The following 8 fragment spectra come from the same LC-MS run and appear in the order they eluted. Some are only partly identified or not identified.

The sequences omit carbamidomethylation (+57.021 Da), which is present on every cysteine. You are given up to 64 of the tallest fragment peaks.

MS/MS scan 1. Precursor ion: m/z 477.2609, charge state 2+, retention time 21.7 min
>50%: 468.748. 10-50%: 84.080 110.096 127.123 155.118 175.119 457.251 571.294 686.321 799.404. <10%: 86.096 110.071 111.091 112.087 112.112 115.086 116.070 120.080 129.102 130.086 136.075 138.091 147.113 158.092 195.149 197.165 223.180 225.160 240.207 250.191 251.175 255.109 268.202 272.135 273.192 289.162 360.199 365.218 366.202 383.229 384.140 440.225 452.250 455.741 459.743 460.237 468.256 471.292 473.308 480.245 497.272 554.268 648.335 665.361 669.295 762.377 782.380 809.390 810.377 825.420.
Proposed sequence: [Delta:H(2)C(2)]-KLDNPANR [highly likely]
Error: -1.9 ppm
Fragment ions: y1 175.119, y2 289.162, y3 360.199, y4 457.251, y5 571.294, y6 686.321, y7 799.404, b1 155.118, b2 268.202, b3 383.229, b4 497.272, b6 665.361, y1-NH3 158.092, y2-NH3 272.135, y4-NH3 440.225, y5-NH3 554.268, y6-NH3 669.295, y7-NH3 782.380, b2-H2O 250.191, b2-NH3 251.175, b3-H2O 365.218, b3-NH3 366.202, b4-NH3 480.245, b6-NH3 648.335, b7-NH3 762.377, a1 127.123, a2 240.207, parent-H2O++ 468.256, parent-NH3++ 468.748, K-NH3 immonium 84.080, L/I immonium 86.096, R-NH3 immonium 112.087

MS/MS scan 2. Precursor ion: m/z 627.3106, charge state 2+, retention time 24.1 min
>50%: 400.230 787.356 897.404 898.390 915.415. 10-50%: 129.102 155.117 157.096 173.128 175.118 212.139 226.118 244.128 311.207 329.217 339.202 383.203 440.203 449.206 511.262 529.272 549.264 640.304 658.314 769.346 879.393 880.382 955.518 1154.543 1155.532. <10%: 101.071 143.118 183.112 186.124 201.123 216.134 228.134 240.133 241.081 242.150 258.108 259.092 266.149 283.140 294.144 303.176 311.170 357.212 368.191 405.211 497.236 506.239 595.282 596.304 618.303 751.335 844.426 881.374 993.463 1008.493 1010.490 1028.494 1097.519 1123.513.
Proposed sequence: VGSIQE[Dehydrated]EEPQR [highly likely]
Error: +1.5 ppm
Fragment ions: y1 175.118, y2 303.176, y3 400.230, y4 529.272, y5 658.314, y6 769.346, y7 897.404, y7++ 449.206, y8 1010.490, y9 1097.519, y9++ 549.264, y10 1154.543, b2 157.096, b3 244.128, b4 357.212, b6 596.304, y3-NH3 383.203, y4-H2O 511.262, y5-H2O 640.304, y6-H2O 751.335, y7-H2O 879.393, y7-NH3 880.382, y7-H2O++ 440.203, y8-NH3 993.463, y8-NH3++ 497.236, b3-H2O 226.118, b4-H2O 339.202, a2 129.102, a3 216.134, a4 329.217, parent-H2O++ 618.303, SI-CO internal 173.128, SI-H2O internal 183.112, SI internal 201.123, E[Dehydrated]E internal 241.081, IQ internal 242.150, EE internal 259.092, Q immonium 101.071

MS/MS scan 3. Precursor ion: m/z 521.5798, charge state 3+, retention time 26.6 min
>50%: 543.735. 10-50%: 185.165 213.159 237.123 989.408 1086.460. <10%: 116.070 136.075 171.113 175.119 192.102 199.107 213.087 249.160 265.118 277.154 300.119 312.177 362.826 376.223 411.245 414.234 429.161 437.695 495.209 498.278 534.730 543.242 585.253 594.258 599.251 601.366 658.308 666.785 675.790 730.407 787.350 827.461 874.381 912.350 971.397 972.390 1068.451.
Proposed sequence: VIYTPN[Deamidated]SECSVHR [almost certain]
Error: -1.2 ppm
Fragment ions: y1 175.119, y2 312.177, y3 411.245, y4 498.278, y5 658.308, y6 787.350, y7 874.381, y7++ 437.695, y8 989.408, y8++ 495.209, y9 1086.460, y9++ 543.735, y10++ 594.258, y11++ 675.790, b2 213.159, b3 376.223, y8-H2O 971.397, y8-NH3 972.390, y9-H2O 1068.451, y9-H2O++ 534.730, y10-H2O++ 585.253, y11-H2O++ 666.785, a2 185.165, TP-CO internal 171.113, TP internal 199.107, PN[Deamidated] internal 213.087, YT-CO internal 237.123, IY-CO internal 249.160, YT internal 265.118, IY internal 277.154, PN[Deamidated]S internal 300.119, PN[Deamidated]SE internal 429.161, Y immonium 136.075

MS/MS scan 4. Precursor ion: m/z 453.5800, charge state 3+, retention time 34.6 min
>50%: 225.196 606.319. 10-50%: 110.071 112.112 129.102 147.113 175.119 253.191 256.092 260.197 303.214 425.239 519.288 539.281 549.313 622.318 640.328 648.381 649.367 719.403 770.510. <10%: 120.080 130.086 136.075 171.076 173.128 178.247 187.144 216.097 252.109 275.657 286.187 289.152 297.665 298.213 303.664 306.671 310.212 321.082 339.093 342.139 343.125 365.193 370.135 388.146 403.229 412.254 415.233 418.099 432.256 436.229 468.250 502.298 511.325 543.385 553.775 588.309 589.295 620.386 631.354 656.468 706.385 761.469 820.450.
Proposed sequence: [Delta:H(2)C(2)]-LIGDNTISSEKR [highly likely]
Error: -1.4 ppm
Fragment ions: y1 175.119, y2 303.214, y3 432.256, y4 519.288, y5 606.319, y5++ 303.664, y6 719.403, y7 820.450, y10++ 553.775, b2 253.191, b3 310.212, b4 425.239, b5 539.281, b6 640.328, y2-NH3 286.187, y3-NH3 415.233, y5-H2O 588.309, y5-NH3 589.295, b6-H2O 622.318, a1 112.112, a2 225.196, NT internal 216.097, GDNT internal 388.146

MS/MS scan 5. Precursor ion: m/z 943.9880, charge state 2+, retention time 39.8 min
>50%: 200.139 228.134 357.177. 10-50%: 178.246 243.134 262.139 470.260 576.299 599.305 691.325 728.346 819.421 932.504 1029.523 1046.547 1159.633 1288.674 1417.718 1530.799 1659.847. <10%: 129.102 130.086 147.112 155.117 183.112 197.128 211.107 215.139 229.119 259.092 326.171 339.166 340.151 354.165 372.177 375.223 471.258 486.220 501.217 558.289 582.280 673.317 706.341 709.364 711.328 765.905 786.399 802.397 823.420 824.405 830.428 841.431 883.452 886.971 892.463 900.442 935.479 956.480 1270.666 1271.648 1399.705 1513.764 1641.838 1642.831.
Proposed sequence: unassigned

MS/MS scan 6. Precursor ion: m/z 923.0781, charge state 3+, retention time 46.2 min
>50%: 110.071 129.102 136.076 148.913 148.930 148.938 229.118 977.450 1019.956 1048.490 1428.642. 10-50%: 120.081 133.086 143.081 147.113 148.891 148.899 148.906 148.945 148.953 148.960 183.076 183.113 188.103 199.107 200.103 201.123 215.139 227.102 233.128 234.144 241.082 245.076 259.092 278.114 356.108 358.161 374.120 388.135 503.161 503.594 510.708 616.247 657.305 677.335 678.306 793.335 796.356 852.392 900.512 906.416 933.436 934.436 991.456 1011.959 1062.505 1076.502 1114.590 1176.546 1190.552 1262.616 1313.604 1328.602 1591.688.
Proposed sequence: unassigned

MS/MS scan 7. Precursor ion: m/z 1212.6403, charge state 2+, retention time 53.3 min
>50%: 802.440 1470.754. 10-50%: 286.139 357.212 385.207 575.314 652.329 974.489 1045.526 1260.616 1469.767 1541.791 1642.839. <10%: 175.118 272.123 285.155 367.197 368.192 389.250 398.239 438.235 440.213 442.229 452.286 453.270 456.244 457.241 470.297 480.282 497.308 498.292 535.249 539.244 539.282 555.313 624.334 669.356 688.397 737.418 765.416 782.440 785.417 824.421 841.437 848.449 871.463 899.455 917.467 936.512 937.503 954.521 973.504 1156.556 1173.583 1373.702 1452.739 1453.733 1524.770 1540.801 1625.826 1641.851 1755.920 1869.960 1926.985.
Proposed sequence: LGDVLGNITAPLSQAGN[Deamidated]NIGETIR [almost certain]
Error: +0.2 ppm
Fragment ions: y1 175.118, y3 389.250, y5 575.314, y6 688.397, y7 802.440, y8 917.467, y9 974.489, y10 1045.526, y11 1173.583, y12 1260.616, y13 1373.702, y14 1470.754, y15 1541.791, y16 1642.839, y17 1755.920, y18 1869.960, y19 1926.985, b3 286.139, b4 385.207, b5 498.292, b6 555.313, b7 669.356, b8 782.440, b10 954.521, y7-NH3 785.417, y8-H2O 899.455, y11-NH3 1156.556, y14-H2O 1452.739, y14-NH3 1453.733, y15-NH3 1524.770, b4-H2O 367.197, b5-H2O 480.282, b7-NH3 652.329, b8-NH3 765.416, b10-H2O 936.512, b10-NH3 937.503, a4 357.212, a5 470.297, GDV internal 272.123, LGN internal 285.155, LGNI internal 398.239

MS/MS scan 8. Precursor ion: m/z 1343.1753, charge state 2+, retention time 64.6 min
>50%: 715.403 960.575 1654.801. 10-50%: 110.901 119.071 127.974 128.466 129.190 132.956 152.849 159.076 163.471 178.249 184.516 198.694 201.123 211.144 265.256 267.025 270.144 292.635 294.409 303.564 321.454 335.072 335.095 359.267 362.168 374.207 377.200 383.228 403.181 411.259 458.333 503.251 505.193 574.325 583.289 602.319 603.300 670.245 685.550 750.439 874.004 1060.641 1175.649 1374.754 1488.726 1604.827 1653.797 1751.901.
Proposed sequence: VTSLSDISMFTEGE[Methyl]DVPLYEVLVK [less likely]; or VTSLSDISMFTEGED[Methyl]VPLYEVLVK [less likely]
These differ only in where the modification sits.
Fragment ions for the leading candidate: y3 359.267, y4 458.333, y6 750.439, y8 960.575, y12 1374.754, y14 1604.827, y15 1751.901, b2 201.123, b6 603.300, b3-H2O 270.144, b4-H2O 383.228, PLY internal 374.207, SLSD internal 403.181, PLYE internal 503.251, PLYEV internal 602.319, PLYEVL internal 715.403

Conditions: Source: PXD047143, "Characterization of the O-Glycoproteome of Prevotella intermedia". The material is from Prevotella intermedia ATCC 25611 = DSM 20706. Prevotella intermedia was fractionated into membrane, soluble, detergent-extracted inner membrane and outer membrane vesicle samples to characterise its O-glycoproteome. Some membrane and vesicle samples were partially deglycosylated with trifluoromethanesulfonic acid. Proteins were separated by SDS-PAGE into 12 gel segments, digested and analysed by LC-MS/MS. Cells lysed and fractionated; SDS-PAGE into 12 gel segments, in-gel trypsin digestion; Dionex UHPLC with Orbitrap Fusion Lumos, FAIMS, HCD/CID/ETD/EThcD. The peptides result from digestion with trypsin. Measurements were performed with Orbitrap Fusion Lumos as the instrument.